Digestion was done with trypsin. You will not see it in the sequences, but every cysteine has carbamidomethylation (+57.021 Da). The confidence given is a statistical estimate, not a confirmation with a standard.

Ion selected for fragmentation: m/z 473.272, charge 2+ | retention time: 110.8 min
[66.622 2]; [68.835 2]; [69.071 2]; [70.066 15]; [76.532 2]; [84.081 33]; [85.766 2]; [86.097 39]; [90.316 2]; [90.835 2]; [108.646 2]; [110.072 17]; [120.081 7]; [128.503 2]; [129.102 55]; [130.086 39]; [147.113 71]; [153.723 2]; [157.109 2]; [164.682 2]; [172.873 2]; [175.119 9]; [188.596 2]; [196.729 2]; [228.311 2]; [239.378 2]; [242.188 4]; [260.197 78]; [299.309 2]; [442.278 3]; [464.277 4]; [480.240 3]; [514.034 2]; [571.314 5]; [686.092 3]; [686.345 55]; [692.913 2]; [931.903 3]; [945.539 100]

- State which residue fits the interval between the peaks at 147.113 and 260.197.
  Measured gap 113.084 versus residue mass 113.084: a match to leucine or isoleucine (L/I).

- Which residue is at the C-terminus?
  K, lysine.

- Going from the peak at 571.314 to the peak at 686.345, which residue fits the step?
  Subtraction gives 115.031, which matches the residue mass of aspartate (D) (115.027).

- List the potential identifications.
  RVSVEDIK
Probability: 95%
Alternative assignments: none

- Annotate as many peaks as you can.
  * 147.113 = y1
* 260.197 = y2
* 442.278 = b4
* 571.314 = b5
* 686.345 = b6
* 129.102 = y1-H2O
* 130.086 = y1-NH3
* 242.188 = y2-H2O
* 945.539 = parent
* 84.081 = imm(K-NH3)
* 86.097 = imm(L/I)

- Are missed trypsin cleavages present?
  Total missed: 1 (after R1).

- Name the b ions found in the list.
  b4, b5 and b6.

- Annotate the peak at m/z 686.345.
  The identity of the m/z 686.345 peak is b6: the first 6 residues (RVSVED), charge 1+.

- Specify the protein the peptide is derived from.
  Acriflavin resistance protein (B0X41_04870, A0AB36KC38, Helicobacter pylori), residues 759 to 766; the same sequence is also encoded elsewhere (other genes: 28).